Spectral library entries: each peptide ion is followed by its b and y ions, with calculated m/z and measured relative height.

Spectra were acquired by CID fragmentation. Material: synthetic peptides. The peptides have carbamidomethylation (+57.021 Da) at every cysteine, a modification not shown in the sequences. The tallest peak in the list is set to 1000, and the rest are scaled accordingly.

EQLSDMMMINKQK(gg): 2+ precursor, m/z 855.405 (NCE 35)
258.1085[50] b2
261.1557[170] y1
371.1925[170] b3
389.2143[140] y2
503.7623[10] y7^2
517.3093[340] y3
569.2825[20] y8^2
573.2515[50] b5
626.7960[30] y9^2
631.3522[1000] y4
661.3011[30] b11^2
670.3120[80] y10^2
704.2920[100] b6
725.3304[20] b12^2
726.8540[200] y11^2
744.4363[650] y5
790.8833[90] y12^2
835.3325[170] b7
875.4767[560] y6
966.3729[230] b8
1006.5172[430] y7
1079.4570[300] b9
1137.5577[270] y8
1193.4999[70] b10
1252.5847[150] y9
1321.5948[110] b11
1339.6167[200] y10
1449.6534[340] b12
1452.7008[100] y11

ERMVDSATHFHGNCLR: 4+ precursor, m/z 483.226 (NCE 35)
175.1190[32] y1
286.1510[21] b2
288.2030[21] y2
301.8133[11] y7^3
310.1527[43] y5^2
316.1471[11] b5^2
347.4996[86] y8^3
381.1822[151] y9^3
395.1816[21] b7^2
404.8612[65] y10^3
417.1915[54] b3
433.8719[1000] y11^3
437.8681[65] b11^3
445.7055[54] b8^2
448.2337[97] y3
452.2163[129] y7^2
456.8753[43] b12^3
472.2142[140] y12^3
494.8896[32] b13^3
505.2370[32] y13^3
514.2349[32] b9^2
516.2599[43] b4
520.7458[247] y8^2
548.9172[21] y14^3
562.2766[65] y4
571.2697[419] y9^2
585.9279[21] b15^3
587.7691[21] b10^2
600.9509[43] y15^3
606.7882[161] y10^2
619.2980[86] y5
631.2868[365] b5
650.3042[194] y11^2
656.2986[65] b11^2
707.8177[108] y12^2
718.3188[43] b6
756.3570[21] y6
757.3519[21] y13^2
789.3560[32] b7

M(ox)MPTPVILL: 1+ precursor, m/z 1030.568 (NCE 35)
358.2700[10] y3
477.1836[50] b4
554.3912[360] y5
574.2364[10] b5
655.4389[120] y6
673.3048[240] b6
752.4916[750] y7
786.3889[880] b7
899.4729[1000] b8

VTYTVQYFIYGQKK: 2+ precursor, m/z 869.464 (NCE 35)
275.2078[50] y2
364.1867[20] b3
403.2664[30] y3
442.2554[10] y7^2
460.2878[260] y4
465.2344[90] b4
523.7871[20] y8^2
564.3028[70] b5
587.8164[30] y9^2
623.3511[520] y5
637.3506[80] y10^2
687.8745[280] y11^2
692.3614[70] b6
736.4352[360] y6
769.4061[930] y12^2
796.4114[30] b13^2
819.9299[200] y13^2
855.4247[100] b7
883.5036[580] y7
1002.4931[40] b8
1046.5669[850] y8
1115.5771[70] b9
1174.6255[1000] y9
1273.6940[350] y10
1278.6405[50] b10
1335.6620[10] b11
1374.7416[190] y11
1463.7206[20] b12
1537.8049[70] y12
1591.8156[10] b13

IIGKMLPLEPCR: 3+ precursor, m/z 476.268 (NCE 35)
216.6048[40] y3^2
227.1754[90] b2
377.2382[50] b7^2
386.1945[60] y6^2
432.2024[200] y3
433.7802[60] b8^2
498.3015[140] b9^2
543.3323[10] b5
561.2449[60] y4
600.8150[1000] y10^2
656.4164[30] b6
657.3571[120] y11^2
674.3290[20] y5
771.3818[10] y6
866.5532[20] b8
995.5958[20] b9

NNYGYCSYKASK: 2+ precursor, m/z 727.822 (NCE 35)
229.0931[100] b2
234.1448[60] y2
305.1819[150] y3
342.1898[20] y6^2
392.1565[230] b3
422.2051[10] y7^2
433.2769[100] y4
449.1779[80] b4
503.7368[30] y8^2
532.2475[60] y9^2
575.7347[50] b9^2
596.3402[180] y5
611.2533[30] b10^2
612.2413[50] b5
613.7792[370] y10^2
654.7693[50] b11^2
670.8006[320] y11^2
683.3723[260] y6
772.2719[20] b6
843.4029[460] y7
1006.4662[280] y8
1022.3672[40] b8
1063.4877[1000] y9
1150.4623[40] b9
1221.4994[110] b10
1226.5510[340] y10
1308.5314[110] b11

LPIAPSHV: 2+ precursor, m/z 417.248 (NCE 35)
211.1441[140] b2
255.1452[20] y2
312.1792[40] y6^2
324.2282[70] b3
342.1772[20] y3
358.7081[120] b7^2
360.7056[1000] y7^2
395.2653[110] b4
439.2299[210] y4
492.3181[10] b5
510.2671[210] y5
623.3511[310] y6
716.4090[20] b7
720.4039[40] y7